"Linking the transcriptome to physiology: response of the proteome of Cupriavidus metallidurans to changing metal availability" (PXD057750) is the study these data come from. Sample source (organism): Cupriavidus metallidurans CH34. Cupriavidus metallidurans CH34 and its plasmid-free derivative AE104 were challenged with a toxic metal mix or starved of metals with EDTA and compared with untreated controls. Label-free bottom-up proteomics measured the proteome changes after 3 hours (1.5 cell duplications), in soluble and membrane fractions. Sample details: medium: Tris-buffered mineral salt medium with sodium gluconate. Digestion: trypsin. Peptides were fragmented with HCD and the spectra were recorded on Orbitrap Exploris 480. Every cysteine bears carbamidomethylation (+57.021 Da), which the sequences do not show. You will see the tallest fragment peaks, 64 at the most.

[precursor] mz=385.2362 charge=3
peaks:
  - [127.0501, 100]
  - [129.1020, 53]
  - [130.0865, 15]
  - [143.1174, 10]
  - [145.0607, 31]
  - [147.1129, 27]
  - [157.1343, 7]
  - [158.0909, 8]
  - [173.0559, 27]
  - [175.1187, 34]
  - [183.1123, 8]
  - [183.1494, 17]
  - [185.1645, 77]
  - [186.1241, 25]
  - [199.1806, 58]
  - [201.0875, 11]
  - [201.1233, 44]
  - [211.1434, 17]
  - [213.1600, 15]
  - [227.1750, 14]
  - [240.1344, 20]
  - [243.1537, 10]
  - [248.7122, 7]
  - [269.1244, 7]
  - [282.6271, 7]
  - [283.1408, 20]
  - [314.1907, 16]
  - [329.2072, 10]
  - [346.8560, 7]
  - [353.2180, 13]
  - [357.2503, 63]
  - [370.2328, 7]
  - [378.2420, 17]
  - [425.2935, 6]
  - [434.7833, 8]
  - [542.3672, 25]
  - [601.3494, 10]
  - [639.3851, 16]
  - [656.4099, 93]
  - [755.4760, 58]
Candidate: GDIIVNGKPIK, high
Formula: C52H92N14O15
Monoisotopic mass: 1152.6867 Da
Matched intensity: 43%
Backbone bonds with an ion: 7 of 10
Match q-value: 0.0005
Organism: Cupriavidus metallidurans
Measured neutral mass: 1152.687 Da
Identified fragments: y1-H2O (129.1020); y1-NH3 (130.0865); a2 (145.0607); y1 (147.1129); b2 (173.0559); y3 (357.2503); y7 2+ (378.2420); y8 2+ (434.7833); y5 (542.3672); y6-NH3 (639.3851); y6 (656.4099); y7 (755.4760)